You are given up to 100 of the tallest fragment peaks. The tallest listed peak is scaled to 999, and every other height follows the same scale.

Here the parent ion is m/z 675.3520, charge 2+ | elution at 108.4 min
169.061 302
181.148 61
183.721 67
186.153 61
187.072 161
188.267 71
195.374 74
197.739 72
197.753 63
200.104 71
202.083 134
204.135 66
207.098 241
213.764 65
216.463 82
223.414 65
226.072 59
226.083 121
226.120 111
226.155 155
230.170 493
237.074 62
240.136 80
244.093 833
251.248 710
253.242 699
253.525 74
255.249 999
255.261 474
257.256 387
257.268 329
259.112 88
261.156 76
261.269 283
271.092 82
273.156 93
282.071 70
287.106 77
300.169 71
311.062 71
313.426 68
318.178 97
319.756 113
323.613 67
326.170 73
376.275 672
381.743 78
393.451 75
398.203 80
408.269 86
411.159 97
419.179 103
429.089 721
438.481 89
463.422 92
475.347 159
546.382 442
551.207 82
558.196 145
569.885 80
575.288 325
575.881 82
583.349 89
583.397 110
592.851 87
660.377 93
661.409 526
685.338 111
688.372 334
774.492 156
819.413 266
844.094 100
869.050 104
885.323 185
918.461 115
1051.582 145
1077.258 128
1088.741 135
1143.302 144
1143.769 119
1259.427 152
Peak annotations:
y1 +K(+229.16) 376.275
y2 +V 475.347
y3 +A 546.382
y4 +D 661.409
y5 +I 774.492
b2 +(+42.01)-SG 187.072
b3 +G 244.093
b2-H2O 169.061
b3-H2O 226.083
b6-H2O 558.196
whole tag 230.170
Likeliest peptide: (+42.01)-SGGMNSIDAVK(+229.16), secure
Elemental formula: C53[13C]4H97N14[15N]O20S | Calculated mass: 1348.6860 Da | Backbone bonds with an ion: 7 of 10 | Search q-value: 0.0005 | Residues the ladder does not order: S1-G2, M4-S6

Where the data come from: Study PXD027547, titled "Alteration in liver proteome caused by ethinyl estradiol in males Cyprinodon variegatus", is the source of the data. Origin (species): Cyprinodon variegatus. Sample conditions: run type: fraction series; material: liver; sex: male; TMT mix: 5 ethinyl estradiol 100 ng/L pools and 5 solvent control (DMSO) pools; time: 7 days exposure. Proteins were subjected to digestion with trypsin. Acquired on LTQ Orbitrap Elite.